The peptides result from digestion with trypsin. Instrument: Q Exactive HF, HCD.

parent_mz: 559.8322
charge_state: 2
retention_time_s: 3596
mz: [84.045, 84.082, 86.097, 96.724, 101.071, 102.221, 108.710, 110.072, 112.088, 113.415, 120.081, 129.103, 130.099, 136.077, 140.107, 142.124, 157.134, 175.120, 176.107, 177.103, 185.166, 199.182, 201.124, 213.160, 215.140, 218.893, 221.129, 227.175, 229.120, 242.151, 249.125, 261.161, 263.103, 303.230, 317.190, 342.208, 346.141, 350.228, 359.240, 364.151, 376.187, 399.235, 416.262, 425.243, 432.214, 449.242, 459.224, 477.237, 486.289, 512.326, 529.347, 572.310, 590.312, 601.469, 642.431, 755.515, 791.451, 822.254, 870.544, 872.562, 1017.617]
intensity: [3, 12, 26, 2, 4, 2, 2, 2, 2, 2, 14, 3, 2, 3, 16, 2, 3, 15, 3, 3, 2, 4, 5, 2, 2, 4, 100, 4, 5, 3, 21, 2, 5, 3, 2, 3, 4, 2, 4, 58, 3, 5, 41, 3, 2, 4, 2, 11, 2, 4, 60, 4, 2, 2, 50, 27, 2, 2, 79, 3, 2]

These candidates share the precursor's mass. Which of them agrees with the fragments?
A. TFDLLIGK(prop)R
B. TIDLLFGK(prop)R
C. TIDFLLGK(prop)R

Choice A (TFDLLIGK(prop)R). Series b and y, matched ions: 11 for A, 5 for B and 9 for C.

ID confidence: 0.90
Labelled peaks:
ion	m/z
imm(L/I)	86.097
imm(R-NH3)	112.088
imm(F)	120.081
y(1)	175.120
internal LL-CO	199.182
internal DL-CO	201.124
a(2)	221.129
internal LL	227.175
internal DL	229.120
internal GK(prop)	242.151
b(2)	249.125
internal FD	263.103
b(3)-H2O	346.141
y(2)	359.240
b(3)	364.151
internal FDL	376.187
y(3)-NH3	399.235
y(3)	416.262
a(4)	449.242
b(4)-H2O	459.224
b(4)	477.237
y(4)-NH3	512.326
y(4)	529.347
b(5)-H2O	572.310
y(5)	642.431
y(6)	755.515
y(7)	870.544
y(8)	1017.617